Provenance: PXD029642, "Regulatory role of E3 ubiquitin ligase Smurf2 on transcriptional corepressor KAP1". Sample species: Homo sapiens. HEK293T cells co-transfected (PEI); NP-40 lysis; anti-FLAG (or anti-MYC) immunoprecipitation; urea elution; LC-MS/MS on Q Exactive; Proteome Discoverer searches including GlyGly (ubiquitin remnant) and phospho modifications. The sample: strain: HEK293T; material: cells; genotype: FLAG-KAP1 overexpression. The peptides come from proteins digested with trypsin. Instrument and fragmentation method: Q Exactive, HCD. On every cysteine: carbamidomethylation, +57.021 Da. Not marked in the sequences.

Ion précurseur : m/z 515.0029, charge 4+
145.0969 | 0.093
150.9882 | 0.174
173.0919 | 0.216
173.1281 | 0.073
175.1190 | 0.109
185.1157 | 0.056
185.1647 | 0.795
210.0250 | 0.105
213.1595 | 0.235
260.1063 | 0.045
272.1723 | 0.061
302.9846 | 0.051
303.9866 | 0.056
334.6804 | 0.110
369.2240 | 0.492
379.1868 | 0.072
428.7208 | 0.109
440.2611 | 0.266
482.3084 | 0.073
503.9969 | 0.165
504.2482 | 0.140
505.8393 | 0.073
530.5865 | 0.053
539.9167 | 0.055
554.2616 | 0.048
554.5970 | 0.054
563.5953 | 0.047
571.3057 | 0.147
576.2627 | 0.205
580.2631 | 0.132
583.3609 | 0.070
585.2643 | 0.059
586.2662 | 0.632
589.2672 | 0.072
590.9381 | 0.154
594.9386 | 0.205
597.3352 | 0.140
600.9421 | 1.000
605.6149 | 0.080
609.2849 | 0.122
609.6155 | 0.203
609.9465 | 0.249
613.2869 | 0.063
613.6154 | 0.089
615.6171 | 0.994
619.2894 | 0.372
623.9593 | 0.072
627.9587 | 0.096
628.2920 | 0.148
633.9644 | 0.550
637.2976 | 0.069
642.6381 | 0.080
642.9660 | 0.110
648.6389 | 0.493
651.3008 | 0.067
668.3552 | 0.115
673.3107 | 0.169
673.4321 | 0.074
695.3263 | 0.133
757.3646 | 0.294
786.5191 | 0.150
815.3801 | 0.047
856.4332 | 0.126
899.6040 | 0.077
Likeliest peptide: IVAERPGTNSTGPAPMAPPR + a calcium ion in place of two protons (+37.947 Da) (site open) [tentative, 40%]; else another sequence or form [tentative, 60%]
Labelled peaks:
| m/z | ion |
|---|---|
| 175.1190 | y1 |
| 185.1157 | y3++ |
| 185.1647 | a2 |
| 213.1595 | b2 |
| 272.1723 | y2 |
| 334.6804 | y6++ |
| 369.2240 | y3 |
| 440.2611 | y4 |
| 571.3057 | y5 |
| 615.6171 | y18+++ |
| 648.6389 | y19+++ |
| 668.3552 | y6 |
| 695.3263 | b14++ |